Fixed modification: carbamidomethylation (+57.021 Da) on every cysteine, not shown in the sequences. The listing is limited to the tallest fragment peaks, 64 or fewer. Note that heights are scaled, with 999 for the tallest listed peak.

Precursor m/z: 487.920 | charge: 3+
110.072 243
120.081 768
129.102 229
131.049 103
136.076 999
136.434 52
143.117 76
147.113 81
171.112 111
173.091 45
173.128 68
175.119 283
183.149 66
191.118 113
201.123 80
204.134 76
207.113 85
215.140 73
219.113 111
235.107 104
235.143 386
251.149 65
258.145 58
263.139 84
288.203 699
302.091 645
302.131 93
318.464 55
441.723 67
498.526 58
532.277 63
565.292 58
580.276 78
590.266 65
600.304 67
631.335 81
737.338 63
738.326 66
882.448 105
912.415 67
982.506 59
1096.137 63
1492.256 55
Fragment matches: 110.07: imm H; 120.08: imm F; 136.08: imm Y; 175.12: y1; 191.12: int(AF-CO); 207.11: int(YA-CO); 219.11: int(AF); 235.11: int(YA); 235.14: a2; 263.14: b2; 288.20: y2; 441.72: y7++; 532.28: y4; 600.30: y10++; 631.34: y5; 882.45: y7
Ranking:
* VYAFVNHVEDLR | very strong
Theoretical neutral mass: 1460.7412 Da
Matched intensity: 62%
Cleavages seen: 6 of 11
Precursor neutral mass: 1460.738 Da

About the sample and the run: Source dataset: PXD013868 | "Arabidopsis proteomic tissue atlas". The sample material stems from Arabidopsis thaliana. Recorded for this sample: strain: Columbia-0; genotype: wild type. Proteins were subjected to digestion with trypsin. The fragmentation method was HCD, and the measurements were made on Q Exactive HF.